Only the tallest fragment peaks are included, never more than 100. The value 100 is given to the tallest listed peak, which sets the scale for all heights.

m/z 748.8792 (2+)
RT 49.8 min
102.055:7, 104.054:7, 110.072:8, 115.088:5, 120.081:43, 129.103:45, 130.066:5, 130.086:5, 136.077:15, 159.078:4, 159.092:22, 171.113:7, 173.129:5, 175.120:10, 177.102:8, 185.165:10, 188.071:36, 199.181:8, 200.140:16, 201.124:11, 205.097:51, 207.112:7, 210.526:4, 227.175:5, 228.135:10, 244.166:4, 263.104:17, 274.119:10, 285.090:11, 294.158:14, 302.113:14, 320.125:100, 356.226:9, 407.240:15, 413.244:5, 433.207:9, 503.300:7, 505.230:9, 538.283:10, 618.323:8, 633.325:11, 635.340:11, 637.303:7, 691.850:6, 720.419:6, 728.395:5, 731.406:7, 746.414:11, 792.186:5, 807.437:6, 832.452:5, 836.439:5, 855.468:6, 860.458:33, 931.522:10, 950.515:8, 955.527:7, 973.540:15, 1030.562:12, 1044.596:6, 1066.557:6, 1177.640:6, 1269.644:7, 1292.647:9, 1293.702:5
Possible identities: {"NLKFDELIGFDW": "firm"}
Modifications: none
Formula: C72H101N15O20
Observed mass: 1495.744 Da
Peptide ends: one end was not made by the enzyme
Assignments:
205.097 y1
320.125 y2
637.303 y5
691.850 y11(2+)
228.135 b2
356.226 b3
503.300 b4
618.323 b5
860.458 b7
973.540 b8
1030.562 b9
1177.640 b10
1292.647 b11
302.113 y2-18
955.527 b8-18
200.140 a2
171.113 int. IG
199.181 int. LI-28
227.175 int. LI
263.104 int. FD
413.244 int. ELIG
433.207 int. IGFD
505.230 int. FDEL
102.055 immonium E
120.081 immonium F
159.092 immonium W

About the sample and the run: Species listed for the study: Nitratidesulfovibrio vulgaris str. Hildenborough and Methanococcus maripaludis S2. Sample details: treatment: monoculture; material: whole cells; medium: CCMA medium, anaerobic, 37 °C; time: stationary phase. Digestion enzyme: trypsin. How were the spectra acquired? On Orbitrap Exploris 480, using HCD.